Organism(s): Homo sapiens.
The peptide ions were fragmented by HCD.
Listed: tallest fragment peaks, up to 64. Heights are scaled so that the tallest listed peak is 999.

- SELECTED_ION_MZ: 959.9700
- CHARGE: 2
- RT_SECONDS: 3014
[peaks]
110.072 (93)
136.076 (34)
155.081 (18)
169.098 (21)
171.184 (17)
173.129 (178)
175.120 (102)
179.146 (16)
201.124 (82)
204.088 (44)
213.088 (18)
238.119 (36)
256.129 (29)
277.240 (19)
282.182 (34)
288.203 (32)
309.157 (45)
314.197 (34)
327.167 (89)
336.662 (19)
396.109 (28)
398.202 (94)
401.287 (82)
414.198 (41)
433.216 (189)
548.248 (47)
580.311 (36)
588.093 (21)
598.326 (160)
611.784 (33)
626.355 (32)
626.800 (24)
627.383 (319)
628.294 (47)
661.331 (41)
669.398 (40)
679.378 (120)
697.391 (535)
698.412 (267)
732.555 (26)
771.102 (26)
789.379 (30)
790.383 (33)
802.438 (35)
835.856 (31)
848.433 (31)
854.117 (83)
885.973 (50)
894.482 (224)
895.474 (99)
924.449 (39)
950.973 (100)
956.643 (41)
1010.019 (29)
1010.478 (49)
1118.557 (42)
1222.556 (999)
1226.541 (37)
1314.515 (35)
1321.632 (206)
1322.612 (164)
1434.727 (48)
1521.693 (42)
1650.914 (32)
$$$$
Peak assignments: 175.12 = y1; 433.22 = y4; 548.25 = y5; 661.33 = y6; 1010.48 = y8; 1222.56 = y10; 611.78 = y10²⁺; 1321.63 = y11; 1434.73 = y12; 924.45 = y17²⁺; 169.10 = b2; 327.17 = b4; 398.20 = b5; 598.33 = b7; 697.39 = b8; 309.16 = b4-H2O; 580.31 = b7-H2O; 679.38 = b8-H2O; 669.40 = a8; 950.97 = precursor-H2O²⁺; 155.08 = PG internal; 173.13 = SL-CO internal; 201.12 = SL internal; 213.09 = PD internal; 238.12 = PGT-H2O internal; 256.13 = PGT internal; 414.20 = PGTAS internal; 136.08 = immonium Y
Peptide: APGTASLVPDYWIDGSNR - high
PTMs: none
Formula: C85H127N23O28
Monoisotopic mass: 1917.9221 Da
Mass error: +1.7 ppm
Measured neutral mass: 1917.925 Da